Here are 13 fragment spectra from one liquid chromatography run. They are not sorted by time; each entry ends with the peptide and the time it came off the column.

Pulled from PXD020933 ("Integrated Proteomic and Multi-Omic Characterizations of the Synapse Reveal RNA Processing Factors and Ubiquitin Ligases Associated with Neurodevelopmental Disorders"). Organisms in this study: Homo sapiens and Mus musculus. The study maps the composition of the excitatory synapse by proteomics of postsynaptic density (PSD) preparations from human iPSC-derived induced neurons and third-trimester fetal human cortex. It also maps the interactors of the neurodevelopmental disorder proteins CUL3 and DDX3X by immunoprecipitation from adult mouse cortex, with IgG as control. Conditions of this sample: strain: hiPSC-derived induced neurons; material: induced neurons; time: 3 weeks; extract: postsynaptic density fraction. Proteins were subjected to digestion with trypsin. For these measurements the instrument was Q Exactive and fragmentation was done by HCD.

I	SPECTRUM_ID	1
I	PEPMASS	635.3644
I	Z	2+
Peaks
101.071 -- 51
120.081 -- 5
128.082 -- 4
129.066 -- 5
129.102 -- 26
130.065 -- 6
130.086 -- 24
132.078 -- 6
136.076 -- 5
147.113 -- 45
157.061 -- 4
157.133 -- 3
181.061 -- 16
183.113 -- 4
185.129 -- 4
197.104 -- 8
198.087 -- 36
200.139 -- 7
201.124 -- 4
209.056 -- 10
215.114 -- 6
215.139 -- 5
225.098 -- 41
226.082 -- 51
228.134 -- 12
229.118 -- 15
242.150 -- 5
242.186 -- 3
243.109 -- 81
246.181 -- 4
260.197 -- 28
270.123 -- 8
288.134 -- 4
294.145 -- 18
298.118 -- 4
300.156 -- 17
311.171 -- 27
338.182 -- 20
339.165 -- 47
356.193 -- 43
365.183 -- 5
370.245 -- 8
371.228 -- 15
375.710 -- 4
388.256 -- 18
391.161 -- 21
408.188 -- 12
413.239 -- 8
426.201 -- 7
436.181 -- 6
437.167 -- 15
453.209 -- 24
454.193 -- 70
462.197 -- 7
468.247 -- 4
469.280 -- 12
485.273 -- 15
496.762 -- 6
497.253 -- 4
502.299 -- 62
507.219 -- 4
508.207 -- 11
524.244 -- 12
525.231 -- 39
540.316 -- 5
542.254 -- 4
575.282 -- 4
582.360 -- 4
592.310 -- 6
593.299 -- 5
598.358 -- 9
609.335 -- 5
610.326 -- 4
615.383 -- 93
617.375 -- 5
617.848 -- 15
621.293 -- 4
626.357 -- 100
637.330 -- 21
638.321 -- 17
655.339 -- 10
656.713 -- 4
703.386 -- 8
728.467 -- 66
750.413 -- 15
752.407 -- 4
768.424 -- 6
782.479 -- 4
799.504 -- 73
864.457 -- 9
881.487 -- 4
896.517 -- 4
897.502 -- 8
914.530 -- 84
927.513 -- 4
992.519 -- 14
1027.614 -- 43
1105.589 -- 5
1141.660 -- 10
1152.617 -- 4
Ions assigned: 101.07 = a1, 129.10 = y1-H2O, 130.09 = y1-NH3, 147.11 = y1, 157.13 = internal-AL-CO, 185.13 = internal-AL, 200.14 = internal-NL-CO, 201.12 = internal-LD-CO, 215.11 = a2, 225.10 = b2-H2O, 226.08 = b2-NH3, 228.13 = internal-NL, 229.12 = internal-LD, 242.15 = internal-QL, 242.19 = y2-H2O, 243.11 = b2, 260.20 = y2, 300.16 = internal-LDA, 338.18 = b3-H2O, 339.17 = b3-NH3, 356.19 = b3, 370.25 = y3-H2O, 371.23 = y3-NH3, 388.26 = y3, 413.24 = internal-LDAL, 453.21 = b4-H2O, 454.19 = b4-NH3, 469.28 = internal-LLNQ, 485.27 = y4-NH3, 502.30 = y4, 524.24 = b5-H2O, 525.23 = b5-NH3, 542.25 = b5, 598.36 = y5-NH3, 615.38 = y5, 626.36 = precursor-H2O^2+, 637.33 = b6-H2O, 638.32 = b6-NH3, 655.34 = b6, 728.47 = y6, 750.41 = b7-H2O, 768.42 = b7, 782.48 = y7-NH3, 799.50 = y7, 864.46 = b8-H2O, 896.52 = y8-H2O, 897.50 = y8-NH3, 914.53 = y8, 992.52 = b9-H2O, 1027.61 = y9, 1141.66 = y10
What it could be: {"QNLDALLNQLK": "99%"}
tR = 70.7 min

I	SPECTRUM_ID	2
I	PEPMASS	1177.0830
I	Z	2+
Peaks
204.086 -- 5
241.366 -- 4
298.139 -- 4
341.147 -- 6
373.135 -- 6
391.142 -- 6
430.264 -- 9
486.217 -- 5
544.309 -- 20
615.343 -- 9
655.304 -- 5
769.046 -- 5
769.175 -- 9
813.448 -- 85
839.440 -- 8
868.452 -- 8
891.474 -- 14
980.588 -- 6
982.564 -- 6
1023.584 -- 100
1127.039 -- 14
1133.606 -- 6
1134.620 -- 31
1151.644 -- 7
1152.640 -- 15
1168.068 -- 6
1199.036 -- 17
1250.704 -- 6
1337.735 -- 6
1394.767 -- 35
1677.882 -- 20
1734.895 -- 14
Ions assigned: 341.15 = internal-GPGE, 373.14 = b4-H2O, 391.14 = b4, 430.26 = y4, 486.22 = b5-H2O, 544.31 = y6, 615.34 = y7, 813.45 = y9, 839.44 = y18^2+, 1023.58 = y11, 1134.62 = y12-NH3, 1151.64 = y12, 1168.07 = precursor-H2O^2+, 1250.70 = y13, 1337.74 = y14, 1394.77 = y15, 1677.88 = y18, 1734.90 = y19
What it could be: {"STDSLDGPGEGSVQPLPTAGGPSVK": "99%"}
tR = 54.4 min

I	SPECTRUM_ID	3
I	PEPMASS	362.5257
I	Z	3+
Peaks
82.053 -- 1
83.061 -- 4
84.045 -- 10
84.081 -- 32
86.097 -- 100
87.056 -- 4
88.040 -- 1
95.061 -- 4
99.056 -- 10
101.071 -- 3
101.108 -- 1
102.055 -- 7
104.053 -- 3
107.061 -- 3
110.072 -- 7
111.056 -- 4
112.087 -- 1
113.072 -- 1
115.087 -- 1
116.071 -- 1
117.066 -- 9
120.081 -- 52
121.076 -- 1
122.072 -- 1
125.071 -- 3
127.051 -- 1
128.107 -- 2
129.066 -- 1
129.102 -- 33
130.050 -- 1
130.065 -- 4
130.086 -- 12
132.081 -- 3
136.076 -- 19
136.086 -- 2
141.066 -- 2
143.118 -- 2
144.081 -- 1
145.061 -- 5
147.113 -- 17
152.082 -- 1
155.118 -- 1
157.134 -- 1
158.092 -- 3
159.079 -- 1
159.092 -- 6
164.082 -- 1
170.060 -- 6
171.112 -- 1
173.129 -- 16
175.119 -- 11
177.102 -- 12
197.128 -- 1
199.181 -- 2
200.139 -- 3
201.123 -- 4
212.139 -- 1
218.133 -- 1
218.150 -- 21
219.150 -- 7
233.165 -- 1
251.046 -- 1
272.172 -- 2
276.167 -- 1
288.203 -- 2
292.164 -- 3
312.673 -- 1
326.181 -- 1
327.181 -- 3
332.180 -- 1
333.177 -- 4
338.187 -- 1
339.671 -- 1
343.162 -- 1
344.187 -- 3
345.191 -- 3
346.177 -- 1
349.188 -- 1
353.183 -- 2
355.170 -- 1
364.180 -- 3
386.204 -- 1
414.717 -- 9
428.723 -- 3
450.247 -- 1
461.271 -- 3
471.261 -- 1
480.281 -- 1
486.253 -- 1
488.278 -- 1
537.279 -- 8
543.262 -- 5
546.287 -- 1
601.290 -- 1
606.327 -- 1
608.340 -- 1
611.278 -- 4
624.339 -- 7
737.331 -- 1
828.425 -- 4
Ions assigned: 84.08 = immonium K-NH3, 86.10 = immonium L/I, 88.04 = immonium D, 101.11 = immonium K, 117.07 = a2, 120.08 = immonium F, 127.05 = b2-H2O, 129.10 = y1-H2O, 130.09 = y1-NH3, 136.08 = immonium Y, 143.12 = internal-LG-CO, 145.06 = b2, 147.11 = y1, 171.11 = internal-LG, 200.14 = y2-H2O, 201.12 = y2-NH3, 218.15 = y2, 292.16 = internal-YK, 312.67 = y5^2+, 333.18 = y3, 386.20 = y6^2+, 414.72 = y7^2+, 461.27 = y4, 471.26 = y8^2+, 606.33 = y5-H2O, 624.34 = y5, 828.43 = y7
What it could be: {"GSLGFYKDAK": "99%"}
tR = 26.5 min

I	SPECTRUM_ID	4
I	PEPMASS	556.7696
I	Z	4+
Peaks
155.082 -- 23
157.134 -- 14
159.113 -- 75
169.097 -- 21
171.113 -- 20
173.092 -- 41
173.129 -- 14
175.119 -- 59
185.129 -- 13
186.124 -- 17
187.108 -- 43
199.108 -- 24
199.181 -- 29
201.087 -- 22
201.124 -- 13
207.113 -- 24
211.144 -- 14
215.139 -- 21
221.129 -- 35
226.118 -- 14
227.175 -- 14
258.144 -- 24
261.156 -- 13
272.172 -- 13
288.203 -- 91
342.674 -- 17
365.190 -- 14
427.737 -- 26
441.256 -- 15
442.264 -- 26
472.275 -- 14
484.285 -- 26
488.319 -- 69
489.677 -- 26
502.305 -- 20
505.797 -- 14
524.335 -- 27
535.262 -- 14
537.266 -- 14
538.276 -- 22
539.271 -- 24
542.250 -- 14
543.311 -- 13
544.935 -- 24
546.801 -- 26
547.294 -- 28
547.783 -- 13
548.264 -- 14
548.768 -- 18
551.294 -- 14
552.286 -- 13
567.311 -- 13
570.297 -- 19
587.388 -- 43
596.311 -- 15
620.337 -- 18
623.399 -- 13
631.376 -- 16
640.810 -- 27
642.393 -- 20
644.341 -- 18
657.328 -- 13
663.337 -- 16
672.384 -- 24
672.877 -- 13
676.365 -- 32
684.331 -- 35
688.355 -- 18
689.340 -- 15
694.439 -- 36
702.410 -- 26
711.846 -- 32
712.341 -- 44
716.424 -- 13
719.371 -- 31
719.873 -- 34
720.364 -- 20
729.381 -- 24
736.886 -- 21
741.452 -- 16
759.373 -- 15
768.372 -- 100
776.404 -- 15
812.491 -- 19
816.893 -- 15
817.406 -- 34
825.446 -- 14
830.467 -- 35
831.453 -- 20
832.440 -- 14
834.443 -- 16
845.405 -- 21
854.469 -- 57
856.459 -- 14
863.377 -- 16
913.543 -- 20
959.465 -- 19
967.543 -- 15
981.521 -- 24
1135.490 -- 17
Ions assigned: 159.11 = a2, 169.10 = b2-H2O, 175.12 = y1, 187.11 = b2, 258.14 = b3, 365.19 = y7^2+, 537.27 = internal-PPASPS, 544.94 = y16^3+, 548.77 = y10^2+, 640.81 = y12^2+, 684.33 = y13^2+, 729.38 = y7, 759.37 = y15-H2O^2+, 768.37 = y15^2+, 816.89 = y16^2+, 845.41 = y17^2+, 959.47 = y9
What it could be: {"SVAYNGPPASPSHETGAFAHAR": "99%"}
tR = 32.6 min

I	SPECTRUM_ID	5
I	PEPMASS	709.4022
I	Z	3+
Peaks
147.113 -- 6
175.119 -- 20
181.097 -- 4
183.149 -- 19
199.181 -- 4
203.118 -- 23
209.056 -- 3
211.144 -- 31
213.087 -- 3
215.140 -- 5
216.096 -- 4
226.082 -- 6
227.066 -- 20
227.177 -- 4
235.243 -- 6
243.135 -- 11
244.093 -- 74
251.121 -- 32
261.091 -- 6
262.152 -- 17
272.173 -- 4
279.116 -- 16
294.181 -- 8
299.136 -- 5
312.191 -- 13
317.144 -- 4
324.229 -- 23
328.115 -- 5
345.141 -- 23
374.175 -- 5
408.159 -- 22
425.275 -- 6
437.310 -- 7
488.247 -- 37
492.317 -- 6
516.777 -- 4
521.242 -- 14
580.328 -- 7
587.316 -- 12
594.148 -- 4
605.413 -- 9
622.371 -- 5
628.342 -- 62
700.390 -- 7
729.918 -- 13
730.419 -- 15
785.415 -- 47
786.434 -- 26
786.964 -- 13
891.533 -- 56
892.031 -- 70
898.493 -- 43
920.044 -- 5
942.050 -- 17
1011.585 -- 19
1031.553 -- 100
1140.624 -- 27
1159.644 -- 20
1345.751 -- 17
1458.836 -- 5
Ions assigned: 175.12 = y1, 183.15 = internal-PL-CO, 199.18 = internal-LI-CO, 211.14 = internal-PL, 216.10 = a2, 226.08 = b2-H2O, 227.07 = b2-NH3, 227.18 = internal-LI, 244.09 = b2, 262.15 = y2, 294.18 = internal-TPL-H2O, 312.19 = internal-TPL, 317.14 = a3, 324.23 = internal-PLI, 328.12 = b3-NH3, 345.14 = b3, 425.28 = internal-TPLI, 437.31 = internal-PLIL, 488.25 = y4, 580.33 = y10^2+, 587.32 = y5, 729.92 = y13^2+, 730.42 = y13^2+ isotope, 891.53 = y16^2+, 892.03 = y16^2+ isotope, 942.05 = y17^2+, 1031.55 = y9, 1159.64 = y10, 1345.75 = y12, 1458.84 = y13
What it could be: {"DQTPLILSVKPSFLVPESR": "99%"}
tR = 82.2 min

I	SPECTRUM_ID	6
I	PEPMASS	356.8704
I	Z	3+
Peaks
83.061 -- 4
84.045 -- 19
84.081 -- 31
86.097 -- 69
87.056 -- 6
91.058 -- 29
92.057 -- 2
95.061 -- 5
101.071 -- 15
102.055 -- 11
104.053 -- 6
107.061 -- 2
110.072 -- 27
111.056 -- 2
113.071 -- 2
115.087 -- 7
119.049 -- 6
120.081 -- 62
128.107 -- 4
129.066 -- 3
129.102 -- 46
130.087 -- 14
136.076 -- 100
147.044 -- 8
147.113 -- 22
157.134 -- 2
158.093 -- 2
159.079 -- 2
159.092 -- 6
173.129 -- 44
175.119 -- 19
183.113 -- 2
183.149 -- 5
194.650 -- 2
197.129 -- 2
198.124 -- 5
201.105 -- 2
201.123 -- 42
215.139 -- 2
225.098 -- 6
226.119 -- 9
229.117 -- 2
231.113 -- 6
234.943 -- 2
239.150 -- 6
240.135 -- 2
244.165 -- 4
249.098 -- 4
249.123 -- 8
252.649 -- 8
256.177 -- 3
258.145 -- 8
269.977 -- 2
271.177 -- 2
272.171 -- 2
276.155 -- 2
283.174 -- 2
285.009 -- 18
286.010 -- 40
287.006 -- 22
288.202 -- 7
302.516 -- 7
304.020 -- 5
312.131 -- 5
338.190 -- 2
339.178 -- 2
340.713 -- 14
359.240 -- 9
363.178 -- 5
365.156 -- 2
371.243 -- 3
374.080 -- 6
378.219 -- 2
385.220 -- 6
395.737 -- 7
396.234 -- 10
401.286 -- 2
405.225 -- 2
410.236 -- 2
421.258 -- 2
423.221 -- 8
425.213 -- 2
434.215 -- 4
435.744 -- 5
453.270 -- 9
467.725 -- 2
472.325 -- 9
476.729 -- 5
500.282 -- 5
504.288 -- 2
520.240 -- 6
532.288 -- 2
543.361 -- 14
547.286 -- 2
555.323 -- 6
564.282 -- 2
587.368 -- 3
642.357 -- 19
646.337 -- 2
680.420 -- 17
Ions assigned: 84.05 = immonium Q-NH3, 86.10 = immonium L/I, 101.07 = immonium Q, 110.07 = immonium H, 136.08 = immonium Y, 158.09 = y1-NH3, 175.12 = y1, 271.18 = y2-NH3, 288.20 = y2, 302.52 = y8^3+, 340.71 = y6^2+, 359.24 = y3, 363.18 = internal-PQH, 396.23 = y7-NH3^2+, 434.22 = internal-PQHA, 453.27 = y8^2+, 472.33 = y4, 543.36 = y5, 680.42 = y6
What it could be: {"YPQHALALR": "99%"}
tR = 28.1 min

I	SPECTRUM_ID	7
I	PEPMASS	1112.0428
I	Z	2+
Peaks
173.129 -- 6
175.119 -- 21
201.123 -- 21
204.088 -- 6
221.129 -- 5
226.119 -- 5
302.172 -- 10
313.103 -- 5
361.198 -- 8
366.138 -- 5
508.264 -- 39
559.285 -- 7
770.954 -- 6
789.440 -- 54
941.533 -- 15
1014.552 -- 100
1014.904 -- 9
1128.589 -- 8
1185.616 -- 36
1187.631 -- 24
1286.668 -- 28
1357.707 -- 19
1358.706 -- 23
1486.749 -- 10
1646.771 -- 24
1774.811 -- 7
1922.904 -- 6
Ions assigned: 173.13 = a2, 175.12 = y1, 201.12 = b2, 226.12 = internal-PQ, 302.17 = b3, 361.20 = y2, 508.26 = y3, 559.29 = b5-H2O, 789.44 = y6, 1014.55 = y8, 1128.59 = y9, 1185.62 = y10, 1286.67 = y11, 1357.71 = y12, 1358.71 = y12 isotope, 1486.75 = y13, 1646.77 = y14, 1774.81 = y15
What it could be: {"TVTFQC(+57.02)EATGNPQPAIFWR": "99%"}
tR = 73.1 min

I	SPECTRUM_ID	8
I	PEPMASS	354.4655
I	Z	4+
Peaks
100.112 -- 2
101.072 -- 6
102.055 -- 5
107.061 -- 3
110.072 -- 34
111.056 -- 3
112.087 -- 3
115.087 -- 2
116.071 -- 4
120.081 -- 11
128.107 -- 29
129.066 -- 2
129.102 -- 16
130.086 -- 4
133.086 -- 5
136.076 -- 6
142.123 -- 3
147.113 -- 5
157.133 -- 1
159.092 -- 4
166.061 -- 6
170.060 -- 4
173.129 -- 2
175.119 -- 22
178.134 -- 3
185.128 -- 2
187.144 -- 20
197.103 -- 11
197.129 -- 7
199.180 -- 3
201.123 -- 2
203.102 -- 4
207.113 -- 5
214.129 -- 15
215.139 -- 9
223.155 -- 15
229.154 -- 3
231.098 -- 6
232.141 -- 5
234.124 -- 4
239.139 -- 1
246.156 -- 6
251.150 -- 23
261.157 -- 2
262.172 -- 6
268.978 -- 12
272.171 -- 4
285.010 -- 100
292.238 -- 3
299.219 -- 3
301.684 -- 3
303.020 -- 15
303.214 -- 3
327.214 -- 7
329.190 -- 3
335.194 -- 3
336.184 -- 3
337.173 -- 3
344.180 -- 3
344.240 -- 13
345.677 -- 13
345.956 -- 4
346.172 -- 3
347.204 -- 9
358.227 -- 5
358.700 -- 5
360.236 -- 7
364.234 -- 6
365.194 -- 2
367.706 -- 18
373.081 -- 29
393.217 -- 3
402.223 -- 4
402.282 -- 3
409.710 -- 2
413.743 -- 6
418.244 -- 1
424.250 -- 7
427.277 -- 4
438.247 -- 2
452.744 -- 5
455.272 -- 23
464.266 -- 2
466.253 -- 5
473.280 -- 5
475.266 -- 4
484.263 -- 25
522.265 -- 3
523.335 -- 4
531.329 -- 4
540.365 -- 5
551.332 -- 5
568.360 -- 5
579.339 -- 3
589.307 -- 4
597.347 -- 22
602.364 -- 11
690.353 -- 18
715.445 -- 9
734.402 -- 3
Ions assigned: 101.07 = immonium Q, 110.07 = immonium H, 112.09 = immonium R-NH3, 175.12 = y1, 197.10 = b2-NH3, 214.13 = b2, 234.12 = y4-NH3^2+, 246.16 = y2, 299.22 = a3, 327.21 = b3, 329.19 = y3-H2O, 347.20 = y3, 358.70 = y6-H2O^2+, 364.23 = internal-ILH, 367.71 = y6^2+, 424.25 = y7^2+, 427.28 = a4, 438.25 = b4-NH3, 455.27 = b4, 466.25 = y4-H2O, 484.26 = y4, 540.37 = a5, 551.33 = b5-NH3, 568.36 = b5, 579.34 = y5-H2O, 597.35 = y5, 734.40 = y6
What it could be: {"GRLQILHIHTAR": "99%"}
tR = 25.9 min

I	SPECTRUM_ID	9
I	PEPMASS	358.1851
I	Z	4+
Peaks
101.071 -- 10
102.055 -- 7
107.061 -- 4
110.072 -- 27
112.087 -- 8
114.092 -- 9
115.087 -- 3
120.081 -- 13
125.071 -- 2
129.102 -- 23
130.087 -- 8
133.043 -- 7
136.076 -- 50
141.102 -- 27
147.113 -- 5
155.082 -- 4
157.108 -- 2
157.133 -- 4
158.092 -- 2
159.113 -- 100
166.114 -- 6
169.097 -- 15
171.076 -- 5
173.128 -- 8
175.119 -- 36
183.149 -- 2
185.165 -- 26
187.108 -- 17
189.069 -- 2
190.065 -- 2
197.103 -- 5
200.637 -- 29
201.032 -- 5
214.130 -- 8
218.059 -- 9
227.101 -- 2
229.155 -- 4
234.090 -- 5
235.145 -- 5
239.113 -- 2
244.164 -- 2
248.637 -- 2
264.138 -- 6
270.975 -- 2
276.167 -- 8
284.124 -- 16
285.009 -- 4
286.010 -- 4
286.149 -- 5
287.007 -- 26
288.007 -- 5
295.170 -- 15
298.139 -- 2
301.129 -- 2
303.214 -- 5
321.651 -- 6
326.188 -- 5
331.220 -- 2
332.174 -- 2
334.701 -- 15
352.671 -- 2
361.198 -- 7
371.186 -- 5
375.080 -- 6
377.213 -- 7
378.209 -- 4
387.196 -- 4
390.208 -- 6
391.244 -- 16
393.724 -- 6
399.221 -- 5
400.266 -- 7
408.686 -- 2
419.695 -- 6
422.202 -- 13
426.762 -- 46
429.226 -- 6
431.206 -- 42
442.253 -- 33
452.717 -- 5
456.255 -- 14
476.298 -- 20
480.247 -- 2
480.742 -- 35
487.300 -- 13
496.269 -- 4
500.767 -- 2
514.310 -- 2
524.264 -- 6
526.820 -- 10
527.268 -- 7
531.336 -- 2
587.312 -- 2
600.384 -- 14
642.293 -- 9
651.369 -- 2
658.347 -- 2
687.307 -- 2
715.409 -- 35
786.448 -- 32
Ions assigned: 110.07 = immonium H, 112.09 = immonium R-NH3, 133.04 = immonium C(cam), 157.11 = y1-H2O, 158.09 = y1-NH3, 166.11 = y2^2+, 175.12 = y1, 190.07 = a2, 218.06 = b2, 326.19 = y5-NH3^2+, 331.22 = y2, 334.70 = y5^2+, 391.24 = y6^2+, 426.76 = y7^2+, 476.30 = y8^2+, 514.31 = y4-NH3, 526.82 = y9^2+, 531.34 = y4, 651.37 = y5-NH3
What it could be: {"GC(+57.02)C(+57.02)TVALHSIRR": "99%"}
tR = 21.3 min

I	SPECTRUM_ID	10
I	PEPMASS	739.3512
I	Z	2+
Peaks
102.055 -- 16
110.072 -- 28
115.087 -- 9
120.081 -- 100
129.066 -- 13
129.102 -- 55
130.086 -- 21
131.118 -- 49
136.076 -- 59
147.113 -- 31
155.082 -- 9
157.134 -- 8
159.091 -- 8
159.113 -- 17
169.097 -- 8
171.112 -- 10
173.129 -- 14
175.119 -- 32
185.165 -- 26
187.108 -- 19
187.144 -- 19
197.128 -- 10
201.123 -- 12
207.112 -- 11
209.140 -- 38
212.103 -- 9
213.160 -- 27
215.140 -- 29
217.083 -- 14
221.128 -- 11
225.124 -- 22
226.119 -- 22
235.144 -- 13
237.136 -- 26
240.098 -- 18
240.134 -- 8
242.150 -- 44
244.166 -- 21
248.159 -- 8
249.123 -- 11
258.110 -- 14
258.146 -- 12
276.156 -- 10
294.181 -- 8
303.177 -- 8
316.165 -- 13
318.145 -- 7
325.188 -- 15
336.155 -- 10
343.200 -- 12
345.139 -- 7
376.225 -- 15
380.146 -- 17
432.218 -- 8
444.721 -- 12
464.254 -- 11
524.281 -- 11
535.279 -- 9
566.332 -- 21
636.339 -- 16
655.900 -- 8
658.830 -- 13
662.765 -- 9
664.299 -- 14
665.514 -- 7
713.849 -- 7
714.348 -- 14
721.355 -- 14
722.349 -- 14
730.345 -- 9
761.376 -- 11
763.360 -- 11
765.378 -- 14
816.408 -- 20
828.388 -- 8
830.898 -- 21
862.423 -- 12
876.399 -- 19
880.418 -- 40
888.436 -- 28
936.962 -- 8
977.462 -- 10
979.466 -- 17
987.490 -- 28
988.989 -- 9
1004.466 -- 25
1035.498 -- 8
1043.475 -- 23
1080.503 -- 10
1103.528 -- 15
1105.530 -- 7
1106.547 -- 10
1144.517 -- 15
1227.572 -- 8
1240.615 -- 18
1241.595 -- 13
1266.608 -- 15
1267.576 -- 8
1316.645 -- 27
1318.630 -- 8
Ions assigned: 102.06 = immonium E, 120.08 = immonium F, 129.10 = y1-H2O, 130.09 = y1-NH3, 136.08 = immonium Y, 147.11 = y1, 159.11 = a2, 169.10 = b2-H2O, 187.11 = b2, 316.17 = b3-H2O, 318.15 = internal-SFT-H2O, 336.16 = internal-SFT, 380.15 = internal-TYD, 464.25 = y4, 636.34 = y6, 730.35 = precursor-H2O^2+, 765.38 = y7, 816.41 = y8-CH4SO, 880.42 = y8, 1043.48 = y9, 1144.52 = y10
What it could be: {"VSFTYDETAGM(+15.99)LK": "99%"}
tR = 51.0 min

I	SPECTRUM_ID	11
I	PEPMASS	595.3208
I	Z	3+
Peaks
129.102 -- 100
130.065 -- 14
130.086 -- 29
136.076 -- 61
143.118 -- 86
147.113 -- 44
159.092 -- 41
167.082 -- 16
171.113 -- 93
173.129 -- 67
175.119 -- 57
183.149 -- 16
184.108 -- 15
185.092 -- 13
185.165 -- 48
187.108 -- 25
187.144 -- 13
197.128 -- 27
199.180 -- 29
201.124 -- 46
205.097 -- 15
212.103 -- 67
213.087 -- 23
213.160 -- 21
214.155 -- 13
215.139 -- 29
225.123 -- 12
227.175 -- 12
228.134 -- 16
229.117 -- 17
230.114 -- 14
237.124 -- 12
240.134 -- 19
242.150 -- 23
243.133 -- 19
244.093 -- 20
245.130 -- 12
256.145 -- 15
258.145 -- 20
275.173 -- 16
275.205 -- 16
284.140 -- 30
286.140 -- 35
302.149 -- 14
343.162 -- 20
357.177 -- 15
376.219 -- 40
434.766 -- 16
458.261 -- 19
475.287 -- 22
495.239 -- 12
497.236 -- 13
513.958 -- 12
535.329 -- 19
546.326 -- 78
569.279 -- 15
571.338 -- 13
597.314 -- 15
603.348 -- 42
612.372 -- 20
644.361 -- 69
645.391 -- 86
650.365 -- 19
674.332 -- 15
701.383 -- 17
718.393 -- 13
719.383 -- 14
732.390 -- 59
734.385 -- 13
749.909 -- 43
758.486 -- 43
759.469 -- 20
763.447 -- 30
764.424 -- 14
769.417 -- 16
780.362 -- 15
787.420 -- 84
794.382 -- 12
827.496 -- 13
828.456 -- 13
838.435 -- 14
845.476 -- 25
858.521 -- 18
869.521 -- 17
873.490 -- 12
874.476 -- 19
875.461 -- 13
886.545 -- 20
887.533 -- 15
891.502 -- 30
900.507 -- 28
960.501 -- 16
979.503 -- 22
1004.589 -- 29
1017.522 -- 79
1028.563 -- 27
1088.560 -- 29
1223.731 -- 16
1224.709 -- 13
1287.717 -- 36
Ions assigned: 129.10 = y1-H2O, 130.09 = y1-NH3, 143.12 = a2, 147.11 = y1, 159.09 = immonium W, 171.11 = b2, 258.15 = a3, 275.21 = y2, 286.14 = b3, 357.18 = internal-QID, 495.24 = internal-PNPW, 497.24 = b5, 535.33 = y4, 644.36 = y10^2+, 701.38 = y11^2+, 749.91 = y12^2+, 763.45 = y6, 780.36 = b7, 827.50 = y7-CH4SO, 873.49 = y7-H2O, 874.48 = y7-NH3, 891.50 = y7, 1004.59 = y8, 1287.72 = y10
What it could be: {"IGDPNPWLQIDLM(+15.99)KK": "99%"}
tR = 63.7 min

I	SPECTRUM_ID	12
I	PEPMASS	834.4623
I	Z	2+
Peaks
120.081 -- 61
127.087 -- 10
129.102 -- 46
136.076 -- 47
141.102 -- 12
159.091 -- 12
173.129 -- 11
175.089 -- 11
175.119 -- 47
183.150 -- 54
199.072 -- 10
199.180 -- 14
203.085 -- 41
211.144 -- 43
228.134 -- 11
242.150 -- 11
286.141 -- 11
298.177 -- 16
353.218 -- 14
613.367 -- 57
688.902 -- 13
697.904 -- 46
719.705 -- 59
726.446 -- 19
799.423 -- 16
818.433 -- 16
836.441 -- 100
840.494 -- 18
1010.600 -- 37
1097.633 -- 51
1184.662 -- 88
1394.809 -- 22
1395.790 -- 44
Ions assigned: 175.09 = a2, 175.12 = y1, 183.15 = internal-PL-CO, 203.09 = b2, 211.14 = internal-PL, 228.13 = internal-IN, 298.18 = internal-PLS, 613.37 = y5, 688.90 = y13-H2O^2+, 697.90 = y13^2+, 726.45 = y6, 840.49 = y7, 1010.60 = y9, 1097.63 = y10, 1184.66 = y11, 1394.81 = y13
What it could be: {"AMAPLSSGINLPLLDR": "99%"}
tR = 83.9 min

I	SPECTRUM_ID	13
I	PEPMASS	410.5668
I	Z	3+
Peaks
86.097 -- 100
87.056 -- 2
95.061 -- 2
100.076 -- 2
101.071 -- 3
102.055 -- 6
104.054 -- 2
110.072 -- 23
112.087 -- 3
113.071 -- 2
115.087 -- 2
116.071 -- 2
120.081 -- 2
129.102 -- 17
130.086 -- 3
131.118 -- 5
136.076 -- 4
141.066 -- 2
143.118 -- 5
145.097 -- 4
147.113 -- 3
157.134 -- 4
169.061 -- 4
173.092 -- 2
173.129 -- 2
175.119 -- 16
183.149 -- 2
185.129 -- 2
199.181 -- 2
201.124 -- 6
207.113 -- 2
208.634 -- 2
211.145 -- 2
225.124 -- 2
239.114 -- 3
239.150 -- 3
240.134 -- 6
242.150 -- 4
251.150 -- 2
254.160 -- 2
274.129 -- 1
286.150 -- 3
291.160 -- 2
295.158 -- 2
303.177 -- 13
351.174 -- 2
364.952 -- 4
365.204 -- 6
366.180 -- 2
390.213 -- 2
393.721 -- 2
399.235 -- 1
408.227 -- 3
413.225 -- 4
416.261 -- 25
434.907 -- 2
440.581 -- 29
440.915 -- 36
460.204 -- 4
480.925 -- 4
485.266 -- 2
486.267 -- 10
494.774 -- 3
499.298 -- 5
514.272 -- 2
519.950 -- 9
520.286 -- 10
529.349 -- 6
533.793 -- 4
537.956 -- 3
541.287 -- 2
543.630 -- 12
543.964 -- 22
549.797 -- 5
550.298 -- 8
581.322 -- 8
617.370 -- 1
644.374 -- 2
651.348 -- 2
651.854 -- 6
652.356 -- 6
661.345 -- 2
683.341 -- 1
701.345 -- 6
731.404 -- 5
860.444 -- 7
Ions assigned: 86.10 = immonium L/I, 101.07 = immonium Q, 102.06 = immonium E, 112.09 = immonium R-NH3, 175.12 = y1, 208.63 = y3^2+, 225.12 = b2-NH3, 242.15 = b2, 286.15 = y2-NH3, 303.18 = y2, 351.17 = b6^2+, 399.24 = y3-NH3, 416.26 = y3, 460.20 = internal-KESD, 494.77 = y8^2+, 529.35 = y4, 549.80 = y9-H2O^2+, 644.37 = y5, 683.34 = b6-H2O, 701.35 = b6, 731.40 = y6, 860.44 = y7
What it could be: {"LQKESDILQR": "99%"}
tR = 25.4 min